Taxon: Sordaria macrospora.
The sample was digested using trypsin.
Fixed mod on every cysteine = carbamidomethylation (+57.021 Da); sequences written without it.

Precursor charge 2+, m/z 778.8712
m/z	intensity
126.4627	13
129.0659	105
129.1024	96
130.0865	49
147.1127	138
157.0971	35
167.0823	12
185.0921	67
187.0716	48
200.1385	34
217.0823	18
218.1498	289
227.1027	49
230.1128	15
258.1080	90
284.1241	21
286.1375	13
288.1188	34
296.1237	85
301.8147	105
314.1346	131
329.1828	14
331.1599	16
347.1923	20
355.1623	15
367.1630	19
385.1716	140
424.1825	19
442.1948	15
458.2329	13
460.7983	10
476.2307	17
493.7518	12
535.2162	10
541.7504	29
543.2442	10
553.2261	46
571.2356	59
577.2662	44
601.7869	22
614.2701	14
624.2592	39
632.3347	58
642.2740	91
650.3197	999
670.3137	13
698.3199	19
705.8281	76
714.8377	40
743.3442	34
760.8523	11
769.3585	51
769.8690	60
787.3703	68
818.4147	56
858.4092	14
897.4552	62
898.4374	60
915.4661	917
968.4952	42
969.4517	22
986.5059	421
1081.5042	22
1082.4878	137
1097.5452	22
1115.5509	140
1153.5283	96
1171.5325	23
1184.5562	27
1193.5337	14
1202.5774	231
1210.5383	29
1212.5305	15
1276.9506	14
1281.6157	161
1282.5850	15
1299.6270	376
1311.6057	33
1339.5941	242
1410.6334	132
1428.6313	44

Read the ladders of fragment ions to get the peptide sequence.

The 2+ precursor at m/z 778.8712 corresponds to a neutral mass of 1555.728 Da.

y series read C-terminus first; origin at water plus a proton (19.018):
y1 147.1127: +128.0949 = K
y2 218.1498: +71.0371 = A
y3 347.1923: +129.0425 = E
y4 476.2307: +129.0384 = E
y5 632.3347: +156.1040 = R
y6 818.4147: +186.0800 = W
y7 915.4661: +97.0514 = P
y8 986.5059: +71.0398 = A
y9 1115.5509: +129.0450 = E
y10 1202.5774: +87.0265 = S
y11 1299.6270: +97.0496 = P
From: last y ion; to: whole peptide (MH+); difference: 257.11 = a gap that could be A + W, or E + Q

b series (read from the N-terminus; start 1.007, a proton):
b? 129.0659: +128.0586 = a gap that could be Q, or A + G
b? 258.1080: +129.0421 = E
b? 355.1623: +97.0543 = P
b? 442.1948: +87.0325 = S
b? 571.2356: +129.0408 = E
b? 642.2740: +71.0384 = A
b? 1081.5042: +439.2302 = an open gap
b? 1210.5383: +129.0341 = E
b? 1339.5941: +129.0558 = E
b? 1410.6334: +71.0393 = A
Mass difference, last b ion to MH+ minus H2O: 128.09 = K

These singly charged ions give only part of the sequence: <gap 128.0586>EPSEAPWREEAK.

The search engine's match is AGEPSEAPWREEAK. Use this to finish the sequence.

- AG: calculated 128.059, observed 128.0586
Total: 1555.727 Da calculated, 1555.728 Da from the precursor.

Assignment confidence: almost certain
Identified fragments:
129.0659  b2
129.1024  y1-H2O
130.0865  y1-NH3
147.1127  y1
157.0971  int. PS-CO
167.0823  int. PS-H2O
185.0921  int. PS
187.0716  int. GE
200.1385  y2-H2O
217.0823  int. SE
218.1498  y2
227.1027  int. EP
230.1128  a3
258.1080  b3
284.1241  int. GEP
288.1188  int. SEA
296.1237  int. EPS-H2O
314.1346  int. EPS
329.1828  y3-H2O
347.1923  y3
355.1623  b4
385.1716  int. PSEA
424.1825  b5-H2O
442.1948  b5
458.2329  y7^2
476.2307  y4
493.7518  y8^2
543.2442  a6
553.2261  b6-H2O
571.2356  b6
601.7869  y10^2
624.2592  b7-H2O
632.3347  y5
642.2740  b7
650.3197  y11^2
698.3199  int. PWREE
705.8281  b13^2
714.8377  y12^2
743.3442  y13^2
769.3585  int. PWREEA
769.8690  parent-H2O^2
818.4147  y6
897.4552  y7-H2O
898.4374  y7-NH3
915.4661  y7
968.4952  y8-H2O
986.5059  y8
1081.5042  b10
1097.5452  y9-H2O
1115.5509  y9
1184.5562  y10-H2O
1193.5337  b11-NH3
1202.5774  y10
1210.5383  b11
1281.6157  y11-H2O
1282.5850  y11-NH3
1299.6270  y11
1339.5941  b12
1410.6334  b13